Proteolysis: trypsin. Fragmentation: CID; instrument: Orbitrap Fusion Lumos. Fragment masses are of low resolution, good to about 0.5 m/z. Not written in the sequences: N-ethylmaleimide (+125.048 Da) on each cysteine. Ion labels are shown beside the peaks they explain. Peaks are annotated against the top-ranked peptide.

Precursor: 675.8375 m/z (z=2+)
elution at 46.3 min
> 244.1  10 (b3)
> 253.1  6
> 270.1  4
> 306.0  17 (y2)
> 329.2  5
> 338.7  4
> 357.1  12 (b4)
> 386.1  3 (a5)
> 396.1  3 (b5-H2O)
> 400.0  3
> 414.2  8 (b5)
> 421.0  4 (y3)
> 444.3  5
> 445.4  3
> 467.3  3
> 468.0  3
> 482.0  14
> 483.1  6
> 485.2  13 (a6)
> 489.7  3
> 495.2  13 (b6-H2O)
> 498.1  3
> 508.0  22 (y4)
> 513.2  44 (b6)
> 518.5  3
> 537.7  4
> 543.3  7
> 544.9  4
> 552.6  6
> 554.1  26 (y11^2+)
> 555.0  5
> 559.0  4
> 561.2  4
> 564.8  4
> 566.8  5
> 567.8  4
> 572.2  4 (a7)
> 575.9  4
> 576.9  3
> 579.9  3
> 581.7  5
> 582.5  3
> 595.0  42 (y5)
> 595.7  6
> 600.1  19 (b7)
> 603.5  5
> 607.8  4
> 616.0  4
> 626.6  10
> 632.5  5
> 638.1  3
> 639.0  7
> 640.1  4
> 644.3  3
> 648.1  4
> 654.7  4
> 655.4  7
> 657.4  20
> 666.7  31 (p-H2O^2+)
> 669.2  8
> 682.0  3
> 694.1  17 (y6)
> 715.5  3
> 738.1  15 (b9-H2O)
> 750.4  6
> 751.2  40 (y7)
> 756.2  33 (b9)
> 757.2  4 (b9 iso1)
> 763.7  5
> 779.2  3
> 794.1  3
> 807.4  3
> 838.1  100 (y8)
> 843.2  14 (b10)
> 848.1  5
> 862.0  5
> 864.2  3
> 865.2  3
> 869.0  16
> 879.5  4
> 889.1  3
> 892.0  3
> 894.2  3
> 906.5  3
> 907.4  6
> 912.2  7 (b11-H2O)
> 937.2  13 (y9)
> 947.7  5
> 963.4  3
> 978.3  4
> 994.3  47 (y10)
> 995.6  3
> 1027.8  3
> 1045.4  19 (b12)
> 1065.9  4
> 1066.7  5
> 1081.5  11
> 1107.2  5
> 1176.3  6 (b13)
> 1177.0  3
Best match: SGVLGVSGVSSDMR
How sure: 0.99
PTMs: none
Chemical formula: C54H95N17O21S
Monoisotopic mass: 1349.6609 Da
Matched intensity: 63%
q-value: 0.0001
Precursor neutral mass: 1349.660 Da
Order not fixed by the main ion series: S1-V3